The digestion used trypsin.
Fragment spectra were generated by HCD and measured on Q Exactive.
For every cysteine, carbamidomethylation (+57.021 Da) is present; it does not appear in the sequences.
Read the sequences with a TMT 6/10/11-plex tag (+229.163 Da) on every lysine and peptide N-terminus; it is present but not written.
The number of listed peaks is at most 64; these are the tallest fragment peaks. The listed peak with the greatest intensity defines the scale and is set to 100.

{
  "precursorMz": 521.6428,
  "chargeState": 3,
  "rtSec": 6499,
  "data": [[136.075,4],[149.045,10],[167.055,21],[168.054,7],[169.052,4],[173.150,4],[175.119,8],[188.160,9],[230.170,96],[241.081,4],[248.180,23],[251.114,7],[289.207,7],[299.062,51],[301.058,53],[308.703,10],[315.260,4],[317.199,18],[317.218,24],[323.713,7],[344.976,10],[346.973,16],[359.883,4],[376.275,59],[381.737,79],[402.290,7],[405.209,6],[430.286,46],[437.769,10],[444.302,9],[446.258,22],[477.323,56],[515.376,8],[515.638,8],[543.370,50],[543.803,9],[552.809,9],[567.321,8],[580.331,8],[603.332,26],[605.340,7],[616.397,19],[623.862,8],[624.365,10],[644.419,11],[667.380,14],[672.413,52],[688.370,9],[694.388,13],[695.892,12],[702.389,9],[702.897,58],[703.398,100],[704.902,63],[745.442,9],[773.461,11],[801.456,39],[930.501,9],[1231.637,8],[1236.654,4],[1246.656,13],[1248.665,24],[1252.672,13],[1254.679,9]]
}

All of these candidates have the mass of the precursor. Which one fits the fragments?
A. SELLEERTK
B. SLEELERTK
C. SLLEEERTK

The answer is SLLEEERTK, option C. Ion matches (b and y): 11 for A, 12 for B and 14 for C.

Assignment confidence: confident, 99%
Matched peaks: y1 = 376.275; y2 = 477.323; y3(2+) = 317.218; y4(2+) = 381.737; y5(2+) = 446.258; y7(2+) = 567.321; y8(2+) = 623.862; b1 = 317.199; b2 = 430.286; b3 = 543.370; b4 = 672.413; b5 = 801.456; b6 = 930.501; b7(2+) = 543.803; y3-NH3 = 616.397; y3-NH3(2+) = 308.703; y4-NH3 = 745.442; a1 = 289.207; a2 = 402.290; a3 = 515.376; a4 = 644.419; a5 = 773.461; prec-H2O(3+) = 515.638; intact tag = 230.170; y8(2+) isotope = 624.365